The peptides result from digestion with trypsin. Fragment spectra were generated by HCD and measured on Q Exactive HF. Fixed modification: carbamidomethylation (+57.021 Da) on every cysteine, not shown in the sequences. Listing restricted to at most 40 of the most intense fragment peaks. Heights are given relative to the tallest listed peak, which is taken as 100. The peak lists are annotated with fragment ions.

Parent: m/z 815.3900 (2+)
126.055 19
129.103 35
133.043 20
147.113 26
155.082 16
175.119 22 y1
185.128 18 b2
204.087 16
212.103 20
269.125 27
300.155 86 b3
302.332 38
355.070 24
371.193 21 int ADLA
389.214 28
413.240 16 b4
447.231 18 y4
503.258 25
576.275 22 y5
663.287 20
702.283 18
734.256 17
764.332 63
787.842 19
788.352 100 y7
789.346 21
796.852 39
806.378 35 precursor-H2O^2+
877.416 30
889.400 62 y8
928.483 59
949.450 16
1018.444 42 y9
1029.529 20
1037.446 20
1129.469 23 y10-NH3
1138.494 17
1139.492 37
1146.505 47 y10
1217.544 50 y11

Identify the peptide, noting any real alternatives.
LADLAQETPDESQGR, 99%

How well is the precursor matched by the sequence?
The m/z should be 815.3894 in theory, so the error is +0.8 ppm.

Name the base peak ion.
Peak m/z 788.352 -> y7: the last 7 residues (PDESQGR), charge 1+.